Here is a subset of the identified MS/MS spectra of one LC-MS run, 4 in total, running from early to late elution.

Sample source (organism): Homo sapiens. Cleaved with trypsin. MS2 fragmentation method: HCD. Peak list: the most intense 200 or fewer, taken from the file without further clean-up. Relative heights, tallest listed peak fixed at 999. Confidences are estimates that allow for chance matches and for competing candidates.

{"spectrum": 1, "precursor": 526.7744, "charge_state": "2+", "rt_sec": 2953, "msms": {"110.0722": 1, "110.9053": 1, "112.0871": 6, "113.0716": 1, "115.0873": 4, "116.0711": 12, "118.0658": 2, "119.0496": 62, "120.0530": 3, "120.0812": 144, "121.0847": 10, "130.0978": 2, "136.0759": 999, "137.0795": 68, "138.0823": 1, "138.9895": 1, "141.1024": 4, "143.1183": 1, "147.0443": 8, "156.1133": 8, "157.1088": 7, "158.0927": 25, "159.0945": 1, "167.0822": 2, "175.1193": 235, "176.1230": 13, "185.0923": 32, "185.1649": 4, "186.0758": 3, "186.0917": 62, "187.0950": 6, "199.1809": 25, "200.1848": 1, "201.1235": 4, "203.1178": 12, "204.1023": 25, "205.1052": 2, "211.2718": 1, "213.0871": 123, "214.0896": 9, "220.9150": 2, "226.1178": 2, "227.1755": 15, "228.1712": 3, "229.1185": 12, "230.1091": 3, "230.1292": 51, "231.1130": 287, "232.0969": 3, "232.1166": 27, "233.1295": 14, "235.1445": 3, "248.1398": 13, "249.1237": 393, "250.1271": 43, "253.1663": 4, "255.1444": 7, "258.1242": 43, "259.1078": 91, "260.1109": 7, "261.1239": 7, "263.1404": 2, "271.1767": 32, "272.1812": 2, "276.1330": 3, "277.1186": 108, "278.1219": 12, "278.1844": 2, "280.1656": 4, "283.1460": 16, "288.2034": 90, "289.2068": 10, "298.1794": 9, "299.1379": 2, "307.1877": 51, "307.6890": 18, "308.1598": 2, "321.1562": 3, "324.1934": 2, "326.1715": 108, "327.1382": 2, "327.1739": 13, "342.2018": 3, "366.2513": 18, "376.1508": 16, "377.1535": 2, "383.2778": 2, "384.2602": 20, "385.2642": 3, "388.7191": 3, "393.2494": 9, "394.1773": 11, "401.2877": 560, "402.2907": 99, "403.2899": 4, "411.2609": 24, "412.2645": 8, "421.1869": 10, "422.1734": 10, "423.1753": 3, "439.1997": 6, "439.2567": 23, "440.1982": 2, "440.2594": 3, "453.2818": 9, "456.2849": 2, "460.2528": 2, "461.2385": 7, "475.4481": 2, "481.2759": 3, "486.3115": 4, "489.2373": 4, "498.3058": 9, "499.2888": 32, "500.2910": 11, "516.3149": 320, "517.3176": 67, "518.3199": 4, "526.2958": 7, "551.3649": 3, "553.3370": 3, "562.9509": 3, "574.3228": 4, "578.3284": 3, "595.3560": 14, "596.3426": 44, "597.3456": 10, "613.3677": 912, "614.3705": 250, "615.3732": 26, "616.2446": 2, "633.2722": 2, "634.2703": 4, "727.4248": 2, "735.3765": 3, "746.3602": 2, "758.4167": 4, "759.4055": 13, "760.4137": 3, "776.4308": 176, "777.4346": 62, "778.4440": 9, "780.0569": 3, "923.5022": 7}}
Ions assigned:
175.1193	y1 +R
288.2034	y2 +I
401.2877	y3 +L
516.3149	y4 +D
613.3677	y5 +P
307.1877	y5^2
776.4308	y6 +Y
388.7191	y6^2
923.5022	y7 +F
277.1186	b2 +Q[+0.9840]F
157.1088	y1-H2O
158.0927	y1-NH3
271.1767	y2-NH3
383.2778	y3-H2O
384.2602	y3-NH3
498.3058	y4-H2O
499.2888	y4-NH3
595.3560	y5-H2O
596.3426	y5-NH3
298.1794	y5-H2O^2
758.4167	y6-H2O
759.4055	y6-NH3
259.1078	b2-H2O
422.1734	b3-H2O
249.1237	a2
185.0923	internal PD-CO
199.1809	internal LI-CO
201.1235	internal DL-CO
213.0871	internal PD
227.1755	internal LI
229.1185	internal DL
233.1295	internal YP-CO
261.1239	internal YP
326.1715	internal PDL
342.2018	internal DLI
376.1508	internal YPD
439.2567	internal PDLI
489.2373	internal YPDL
112.0871	Imm-R-NH3
120.0812	Imm-F
136.0759	Imm-Y
121.0847	Imm-F iso1
137.0795	Imm-Y iso1
138.0823	Imm-Y iso2
159.0945	y1-NH3 iso1
176.1230	y1 iso1
200.1848	internal LI-CO iso1
214.0896	internal PD iso1
250.1271	a2 iso1
260.1109	b2-H2O iso1
272.1812	y2-NH3 iso1
278.1219	b2 iso1
289.2068	y2 iso1
307.6890	y5^2 iso1
327.1739	internal PDL iso1
377.1535	internal YPD iso1
385.2642	y3-NH3 iso1
402.2907	y3 iso1
403.2899	y3 iso2
423.1753	b3-H2O iso1
440.2594	internal PDLI iso1
500.2910	y4-NH3 iso1
517.3176	y4 iso1
518.3199	y4 iso2
597.3456	y5-NH3 iso1
614.3705	y5 iso1
615.3732	y5 iso2
760.4137	y6-NH3 iso1
777.4346	y6 iso1
778.4440	y6 iso2
Proposed sequence: Q[+0.9840]FYPDLIR
Posterior probability: 0.99

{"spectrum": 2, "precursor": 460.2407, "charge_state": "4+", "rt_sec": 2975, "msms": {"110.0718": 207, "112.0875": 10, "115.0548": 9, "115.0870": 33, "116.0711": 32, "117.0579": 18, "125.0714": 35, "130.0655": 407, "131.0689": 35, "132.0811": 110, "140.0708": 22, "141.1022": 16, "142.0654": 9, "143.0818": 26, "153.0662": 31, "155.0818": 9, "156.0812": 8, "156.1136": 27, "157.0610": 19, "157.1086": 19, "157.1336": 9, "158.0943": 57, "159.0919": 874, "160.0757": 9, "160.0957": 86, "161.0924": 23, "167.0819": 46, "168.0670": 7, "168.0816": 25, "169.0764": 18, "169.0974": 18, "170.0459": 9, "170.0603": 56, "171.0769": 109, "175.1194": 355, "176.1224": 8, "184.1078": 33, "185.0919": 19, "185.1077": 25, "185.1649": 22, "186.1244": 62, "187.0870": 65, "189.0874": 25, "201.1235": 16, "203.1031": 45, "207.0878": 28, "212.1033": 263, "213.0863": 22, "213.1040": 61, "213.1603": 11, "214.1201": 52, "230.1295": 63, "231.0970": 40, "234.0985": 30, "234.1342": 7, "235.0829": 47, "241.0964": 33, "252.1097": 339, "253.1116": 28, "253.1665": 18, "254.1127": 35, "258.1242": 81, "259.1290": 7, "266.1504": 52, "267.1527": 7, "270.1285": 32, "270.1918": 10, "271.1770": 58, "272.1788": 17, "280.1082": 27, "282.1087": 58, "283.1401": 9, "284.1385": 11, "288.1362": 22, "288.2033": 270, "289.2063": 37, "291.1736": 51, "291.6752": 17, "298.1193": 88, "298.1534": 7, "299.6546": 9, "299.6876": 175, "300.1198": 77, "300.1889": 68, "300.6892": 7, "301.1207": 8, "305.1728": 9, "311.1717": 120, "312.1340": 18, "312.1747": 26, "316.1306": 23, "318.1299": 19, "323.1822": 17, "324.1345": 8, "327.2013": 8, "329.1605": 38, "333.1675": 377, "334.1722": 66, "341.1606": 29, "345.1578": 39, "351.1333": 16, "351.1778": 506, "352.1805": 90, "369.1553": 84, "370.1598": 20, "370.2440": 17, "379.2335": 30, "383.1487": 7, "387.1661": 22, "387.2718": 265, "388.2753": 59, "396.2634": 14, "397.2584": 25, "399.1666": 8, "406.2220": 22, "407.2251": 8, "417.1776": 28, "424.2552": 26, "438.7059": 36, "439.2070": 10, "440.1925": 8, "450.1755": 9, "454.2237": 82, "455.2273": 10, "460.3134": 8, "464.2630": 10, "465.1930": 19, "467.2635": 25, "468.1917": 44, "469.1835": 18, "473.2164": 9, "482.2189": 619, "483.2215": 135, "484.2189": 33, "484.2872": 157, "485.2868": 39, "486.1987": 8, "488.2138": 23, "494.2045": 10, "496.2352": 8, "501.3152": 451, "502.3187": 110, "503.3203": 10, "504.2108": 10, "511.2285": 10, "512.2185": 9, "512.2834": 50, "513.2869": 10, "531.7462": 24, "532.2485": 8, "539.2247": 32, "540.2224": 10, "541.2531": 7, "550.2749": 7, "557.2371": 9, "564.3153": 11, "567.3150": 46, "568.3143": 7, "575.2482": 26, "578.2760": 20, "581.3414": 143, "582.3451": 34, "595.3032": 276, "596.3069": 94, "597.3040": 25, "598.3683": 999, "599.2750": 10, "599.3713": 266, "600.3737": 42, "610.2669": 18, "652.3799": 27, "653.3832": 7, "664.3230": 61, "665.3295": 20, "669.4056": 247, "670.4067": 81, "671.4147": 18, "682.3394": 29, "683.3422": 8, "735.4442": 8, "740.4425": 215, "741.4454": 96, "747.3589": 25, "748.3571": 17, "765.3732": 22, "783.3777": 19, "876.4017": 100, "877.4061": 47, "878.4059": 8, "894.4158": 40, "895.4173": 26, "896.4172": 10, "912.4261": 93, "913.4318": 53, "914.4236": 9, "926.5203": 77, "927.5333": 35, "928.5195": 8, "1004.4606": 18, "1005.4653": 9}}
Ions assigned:
175.1194	y1 +R
288.2033	y2 +L
387.2718	y3 +V
501.3152	y4 +N
598.3683	y5 +P
299.6876	y5^2
669.4056	y6 +A
740.4425	y7 +A
926.5203	y8 +W
252.1097	b2 +HN
351.1778	b3 +V
482.2189	b4 +M
595.3032	b5 +I
298.1534	b5^2
682.3394	b6 +S
783.3777	b7 +T
912.4261	b8 +E
157.1086	y1-H2O
158.0943	y1-NH3
270.1918	y2-H2O
271.1770	y2-NH3
370.2440	y3-NH3
484.2872	y4-NH3
581.3414	y5-NH3
291.1736	y5-NH3^2
652.3799	y6-NH3
234.0985	b2-H2O
235.0829	b2-NH3
333.1675	b3-H2O
465.1930	b4-NH3
578.2760	b5-NH3
664.3230	b6-H2O
765.3732	b7-H2O
894.4158	b8-H2O
323.1822	a3
454.2237	a4
115.0870	internal AA-CO
141.1022	internal AP-CO
143.0818	internal AA
161.0924	internal ST-CO
169.0974	internal AP
171.0769	internal ST-H2O
184.1078	internal PN-CO
185.1649	internal VL-CO
186.1244	internal NV-CO
189.0874	internal ST
201.1235	internal IS
203.1031	internal TE-CO
212.1033	internal PN
213.0863	internal TE-H2O
213.1603	internal VL
214.1201	internal NV
230.1295	internal WA-CO
231.0970	internal TE
258.1242	internal WA
283.1401	internal APN
288.1362	internal EW-CO
298.1193	internal EW-H2O
300.1198	internal STE-H2O
311.1717	internal PNV
316.1306	internal EW
318.1299	internal STE
327.2013	internal NVL
329.1605	internal WAA
345.1578	internal NVM
369.1553	internal EWA-H2O
387.1661	internal EWA
399.1666	internal TEW-H2O
417.1776	internal TEW
424.2552	internal PNVL
488.2138	internal TEWA
504.2108	internal STEW
110.0718	Imm-H
112.0875	Imm-R-NH3
159.0919	Imm-W
160.0957	Imm-W iso1
176.1224	y1 iso1
213.1040	internal PN iso1
253.1116	b2 iso1
259.1290	internal WA iso1
272.1788	y2-NH3 iso1
289.2063	y2 iso1
291.6752	y5-NH3^2 iso1
300.1889	y5^2 iso1
300.6892	y5^2 iso2
301.1207	internal STE-H2O iso1
312.1747	internal PNV iso1
334.1722	b3-H2O iso1
352.1805	b3 iso1
370.1598	internal EWA-H2O iso1
388.2753	y3 iso1
455.2273	a4 iso1
483.2215	b4 iso1
485.2868	y4-NH3 iso1
502.3187	y4 iso1
503.3203	y4 iso2
582.3451	y5-NH3 iso1
596.3069	b5 iso1
599.3713	y5 iso1
600.3737	y5 iso2
653.3832	y6-NH3 iso1
665.3295	b6-H2O iso1
670.4067	y6 iso1
671.4147	y6 iso2
683.3422	b6 iso1
741.4454	y7 iso1
895.4173	b8-H2O iso1
896.4172	b8-H2O iso2
913.4318	b8 iso1
Proposed sequence: HNVMISTEWAAPNVLR
Posterior probability: 0.99

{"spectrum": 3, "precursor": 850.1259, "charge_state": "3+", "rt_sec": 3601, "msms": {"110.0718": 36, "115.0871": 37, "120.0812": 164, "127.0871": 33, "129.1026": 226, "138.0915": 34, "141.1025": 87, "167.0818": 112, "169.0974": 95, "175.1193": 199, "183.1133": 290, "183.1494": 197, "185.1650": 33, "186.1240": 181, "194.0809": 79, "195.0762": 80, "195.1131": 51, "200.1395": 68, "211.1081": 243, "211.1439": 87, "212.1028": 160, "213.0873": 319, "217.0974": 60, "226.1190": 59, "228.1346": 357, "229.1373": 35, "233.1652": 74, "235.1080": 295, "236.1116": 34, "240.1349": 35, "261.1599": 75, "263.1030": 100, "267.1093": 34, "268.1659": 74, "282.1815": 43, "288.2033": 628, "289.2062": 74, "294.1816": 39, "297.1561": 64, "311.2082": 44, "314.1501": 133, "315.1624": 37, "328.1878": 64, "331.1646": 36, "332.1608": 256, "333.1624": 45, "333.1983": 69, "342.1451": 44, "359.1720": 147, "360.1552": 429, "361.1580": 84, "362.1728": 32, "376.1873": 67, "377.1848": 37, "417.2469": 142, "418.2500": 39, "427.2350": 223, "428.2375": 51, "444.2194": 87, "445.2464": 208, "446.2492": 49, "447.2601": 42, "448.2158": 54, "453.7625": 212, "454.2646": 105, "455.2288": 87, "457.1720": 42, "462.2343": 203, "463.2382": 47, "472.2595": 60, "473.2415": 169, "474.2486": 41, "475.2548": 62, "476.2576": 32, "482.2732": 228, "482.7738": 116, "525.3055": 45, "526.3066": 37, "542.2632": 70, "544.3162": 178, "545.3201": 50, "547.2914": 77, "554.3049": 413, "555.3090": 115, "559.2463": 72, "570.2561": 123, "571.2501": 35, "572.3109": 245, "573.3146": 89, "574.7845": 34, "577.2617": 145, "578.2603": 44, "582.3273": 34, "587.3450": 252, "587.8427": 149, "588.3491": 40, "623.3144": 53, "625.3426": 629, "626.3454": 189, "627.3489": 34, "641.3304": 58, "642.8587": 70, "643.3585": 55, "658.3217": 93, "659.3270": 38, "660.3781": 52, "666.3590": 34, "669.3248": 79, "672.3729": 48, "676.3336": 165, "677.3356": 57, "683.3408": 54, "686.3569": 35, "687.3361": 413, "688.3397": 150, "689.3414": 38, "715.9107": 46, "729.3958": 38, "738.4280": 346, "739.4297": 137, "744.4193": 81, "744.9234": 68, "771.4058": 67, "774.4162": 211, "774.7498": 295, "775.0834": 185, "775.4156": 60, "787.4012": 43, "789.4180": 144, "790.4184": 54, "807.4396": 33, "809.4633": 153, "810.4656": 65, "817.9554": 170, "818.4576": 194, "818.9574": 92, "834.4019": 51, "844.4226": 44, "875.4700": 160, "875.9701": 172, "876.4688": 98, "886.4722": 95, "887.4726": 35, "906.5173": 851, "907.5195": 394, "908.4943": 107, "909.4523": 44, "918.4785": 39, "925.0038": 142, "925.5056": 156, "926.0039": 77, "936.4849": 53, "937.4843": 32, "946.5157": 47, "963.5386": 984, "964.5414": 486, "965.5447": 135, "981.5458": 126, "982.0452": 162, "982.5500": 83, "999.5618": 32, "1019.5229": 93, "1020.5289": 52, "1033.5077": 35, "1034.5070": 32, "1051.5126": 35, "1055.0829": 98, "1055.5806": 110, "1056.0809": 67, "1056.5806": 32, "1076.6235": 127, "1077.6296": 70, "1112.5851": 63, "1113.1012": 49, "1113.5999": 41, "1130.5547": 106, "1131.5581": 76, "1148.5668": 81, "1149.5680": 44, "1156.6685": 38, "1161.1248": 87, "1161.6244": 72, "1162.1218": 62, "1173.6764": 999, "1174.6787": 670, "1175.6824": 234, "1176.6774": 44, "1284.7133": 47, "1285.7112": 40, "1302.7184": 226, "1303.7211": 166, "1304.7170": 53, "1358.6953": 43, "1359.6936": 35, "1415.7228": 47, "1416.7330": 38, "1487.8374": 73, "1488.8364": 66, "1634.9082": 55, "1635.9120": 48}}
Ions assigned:
175.1193	y1 +R
288.2033	y2 +L
417.2469	y3 +E
554.3049	y4 +H
625.3426	y5 +A
738.4280	y6 +L
809.4633	y7 +A
906.5173	y8 +P
453.7625	y8^2
963.5386	y9 +G
482.2732	y9^2
1076.6235	y10 +L
1173.6764	y11 +P
587.3450	y11^2
1302.7184	y12 +E
715.9107	y13^2 +K
1487.8374	y14 +G
744.4193	y14^2
1634.9082	y15 +F
817.9554	y15^2
875.4700	y16^2 +D
925.0038	y17^2 +V
981.5458	y18^2 +L
1055.0829	y19^2 +F
1112.5851	y20^2 +N[+0.9840]
1161.1248	y21^2 +P
774.4162	y21^3
228.1346	b2 +LN
445.2464	y8-NH3^2
946.5157	y9-NH3
1284.7133	y12-H2O
642.8587	y12-H2O^2
211.1081	b2-NH3
570.2561	b5-NH3
683.3408	b6-NH3
200.1395	a2
141.1025	internal PA-CO
169.0974	internal PA
183.1494	internal PL-CO
186.1240	internal GK
211.1439	internal PL
212.1028	internal NP
213.0873	internal PN[+0.9840]
226.1190	internal GPA
233.1652	internal FL-CO
235.1080	internal N[+0.9840]F-CO
261.1599	internal FL
263.1030	internal N[+0.9840]F
267.1093	internal HE
268.1659	internal PLG
282.1815	internal PAL
328.1878	internal LVD
360.1552	internal PN[+0.9840]F
362.1728	internal VDF
376.1873	internal N[+0.9840]FL
462.2343	internal FGKE
473.2415	internal PN[+0.9840]FL
475.2548	internal N[+0.9840]FLV
572.3109	internal PN[+0.9840]FLV
687.3361	internal PN[+0.9840]FLVD
110.0718	Imm-H
120.0812	Imm-F
229.1373	b2 iso1
236.1116	internal N[+0.9840]F-CO iso1
289.2062	y2 iso1
361.1580	internal PN[+0.9840]F iso1
418.2500	y3 iso1
454.2646	y8^2 iso1
463.2382	internal FGKE iso1
474.2486	internal PN[+0.9840]FL iso1
476.2576	internal N[+0.9840]FLV iso1
482.7738	y9^2 iso1
555.3090	y4 iso1
573.3146	internal PN[+0.9840]FLV iso1
587.8427	y11^2 iso1
588.3491	y11^2 iso2
626.3454	y5 iso1
627.3489	y5 iso2
643.3585	y12-H2O^2 iso1
688.3397	internal PN[+0.9840]FLVD iso1
689.3414	internal PN[+0.9840]FLVD iso2
739.4297	y6 iso1
744.9234	y14^2 iso1
774.7498	y21^3 iso1
775.0834	y21^3 iso2
775.4156	y21^3 iso3
810.4656	y7 iso1
818.4576	y15^2 iso1
818.9574	y15^2 iso2
875.9701	y16^2 iso1
876.4688	y16^2 iso2
907.5195	y8 iso1
925.5056	y17^2 iso1
926.0039	y17^2 iso2
964.5414	y9 iso1
965.5447	y9 iso2
982.0452	y18^2 iso1
982.5500	y18^2 iso2
1055.5806	y19^2 iso1
1056.0809	y19^2 iso2
1056.5806	y19^2 iso3
1077.6296	y10 iso1
1161.6244	y21^2 iso1
1162.1218	y21^2 iso2
1174.6787	y11 iso1
1175.6824	y11 iso2
1176.6774	y11 iso3
1285.7112	y12-H2O iso1
1303.7211	y12 iso1
1304.7170	y12 iso2
1488.8364	y14 iso1
1635.9120	y15 iso1
Proposed sequence: LNPN[+0.9840]FLVDFGKEPLGPALAHELR
Posterior probability: 0.99

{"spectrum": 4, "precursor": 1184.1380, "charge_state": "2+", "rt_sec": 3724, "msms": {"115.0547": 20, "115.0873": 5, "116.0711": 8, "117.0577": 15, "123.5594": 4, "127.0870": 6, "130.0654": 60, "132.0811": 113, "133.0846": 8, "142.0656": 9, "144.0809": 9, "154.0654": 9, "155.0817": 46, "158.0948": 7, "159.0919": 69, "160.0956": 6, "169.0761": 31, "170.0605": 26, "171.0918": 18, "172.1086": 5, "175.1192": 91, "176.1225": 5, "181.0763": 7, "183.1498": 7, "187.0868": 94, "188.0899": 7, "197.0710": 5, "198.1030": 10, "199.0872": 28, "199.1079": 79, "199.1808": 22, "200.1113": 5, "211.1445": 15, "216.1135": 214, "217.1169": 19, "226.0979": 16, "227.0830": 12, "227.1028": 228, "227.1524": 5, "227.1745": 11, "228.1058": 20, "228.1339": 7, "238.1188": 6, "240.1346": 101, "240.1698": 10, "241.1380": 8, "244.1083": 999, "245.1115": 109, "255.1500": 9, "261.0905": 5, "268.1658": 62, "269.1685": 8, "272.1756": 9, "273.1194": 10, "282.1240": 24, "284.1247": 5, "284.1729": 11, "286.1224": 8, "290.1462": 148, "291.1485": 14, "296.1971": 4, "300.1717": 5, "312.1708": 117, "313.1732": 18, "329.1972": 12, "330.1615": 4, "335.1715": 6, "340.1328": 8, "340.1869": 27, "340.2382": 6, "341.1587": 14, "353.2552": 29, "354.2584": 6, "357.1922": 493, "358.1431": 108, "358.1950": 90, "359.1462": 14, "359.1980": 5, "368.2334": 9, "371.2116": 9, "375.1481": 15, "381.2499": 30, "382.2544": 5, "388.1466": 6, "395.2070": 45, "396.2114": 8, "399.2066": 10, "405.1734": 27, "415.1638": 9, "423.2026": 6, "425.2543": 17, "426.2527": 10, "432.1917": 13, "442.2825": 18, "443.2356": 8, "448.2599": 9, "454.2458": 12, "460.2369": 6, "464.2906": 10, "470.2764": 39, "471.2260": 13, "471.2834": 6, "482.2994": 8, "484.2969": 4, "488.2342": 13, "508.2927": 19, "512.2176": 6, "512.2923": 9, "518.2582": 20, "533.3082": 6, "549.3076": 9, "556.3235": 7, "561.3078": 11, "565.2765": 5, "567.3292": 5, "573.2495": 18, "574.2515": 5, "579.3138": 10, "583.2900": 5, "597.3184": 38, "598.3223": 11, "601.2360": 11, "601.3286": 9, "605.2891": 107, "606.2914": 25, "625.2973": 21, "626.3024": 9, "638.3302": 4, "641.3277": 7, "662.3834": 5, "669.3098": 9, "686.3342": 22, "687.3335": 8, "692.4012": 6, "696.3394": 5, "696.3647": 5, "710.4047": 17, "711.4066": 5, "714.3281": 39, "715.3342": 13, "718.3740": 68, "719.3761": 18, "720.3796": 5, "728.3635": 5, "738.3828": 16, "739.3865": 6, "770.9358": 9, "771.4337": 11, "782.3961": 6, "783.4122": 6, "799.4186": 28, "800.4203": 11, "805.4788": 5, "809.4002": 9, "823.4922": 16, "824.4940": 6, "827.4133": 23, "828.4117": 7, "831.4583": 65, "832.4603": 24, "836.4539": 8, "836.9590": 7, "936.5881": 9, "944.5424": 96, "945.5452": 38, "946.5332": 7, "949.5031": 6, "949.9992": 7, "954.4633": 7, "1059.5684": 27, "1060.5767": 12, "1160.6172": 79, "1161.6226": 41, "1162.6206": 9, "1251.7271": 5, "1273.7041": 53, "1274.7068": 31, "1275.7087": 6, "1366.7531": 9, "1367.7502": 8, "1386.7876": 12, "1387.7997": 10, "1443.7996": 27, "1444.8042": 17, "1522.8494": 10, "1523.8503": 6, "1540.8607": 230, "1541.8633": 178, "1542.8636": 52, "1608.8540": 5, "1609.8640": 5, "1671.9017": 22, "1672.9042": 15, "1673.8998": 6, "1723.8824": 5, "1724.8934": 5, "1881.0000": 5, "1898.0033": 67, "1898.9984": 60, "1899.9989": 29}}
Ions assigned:
175.1192	y1 +R
290.1462	y2 +D
405.1734	y3 +D
518.2582	y4 +L
605.2891	y5 +S
718.3740	y6 +L
831.4583	y7 +L
944.5424	y8 +I
1059.5684	y9 +D
1160.6172	y10 +T
1273.7041	y11 +I
1386.7876	y12 +L
1443.7996	y13 +G
1540.8607	y14 +P
770.9358	y14^2
1671.9017	y15 +M
836.4539	y15^2
1898.0033	y17 +PE
949.5031	y17^2
244.1083	b2 +GW
357.1922	b3 +L
470.2764	b4 +L
567.3292	b5 +P
827.4133	b7 +EM
158.0948	y1-NH3
273.1194	y2-NH3
388.1466	y3-NH3
1522.8494	y14-H2O
226.0979	b2-H2O
809.4002	b7-H2O
216.1135	a2
329.1972	a3
442.2825	a4
799.4186	a7
127.0870	internal PG-CO
155.0817	internal PG
183.1498	internal LP-CO
199.1079	internal PE-CO
199.1808	internal LL-CO
211.1445	internal LP
227.1028	internal PE
227.1745	internal LL
261.0905	internal EM
268.1658	internal PGL
272.1756	internal WL-CO
286.1224	internal MPG
300.1717	internal WL
340.1328	internal PEM-H2O
340.1869	internal LPE
358.1431	internal PEM
381.2499	internal PGLI
399.2066	internal MPGL
415.1638	internal EMPG
471.2260	internal LPEM
482.2994	internal PGLIT
512.2176	internal PEMPG
159.0919	Imm-W
160.0956	Imm-W iso1
176.1225	y1 iso1
200.1113	internal PE-CO iso1
217.1169	a2 iso1
228.1058	internal PE iso1
245.1115	b2 iso1
269.1685	internal PGL iso1
291.1485	y2 iso1
358.1950	b3 iso1
359.1462	internal PEM iso1
359.1980	b3 iso2
382.2544	internal PGLI iso1
471.2834	b4 iso1
606.2914	y5 iso1
719.3761	y6 iso1
720.3796	y6 iso2
771.4337	y14^2 iso1
800.4203	a7 iso1
828.4117	b7 iso1
832.4603	y7 iso1
836.9590	y15^2 iso1
945.5452	y8 iso1
949.9992	y17^2 iso1
1060.5767	y9 iso1
1161.6226	y10 iso1
1162.6206	y10 iso2
1274.7068	y11 iso1
1275.7087	y11 iso2
1387.7997	y12 iso1
1444.8042	y13 iso1
1523.8503	y14-H2O iso1
1541.8633	y14 iso1
1542.8636	y14 iso2
1672.9042	y15 iso1
1673.8998	y15 iso2
1898.9984	y17 iso1
1899.9989	y17 iso2
Proposed sequence: GWLLPEMPGLITDILLSLDDR
Posterior probability: 0.98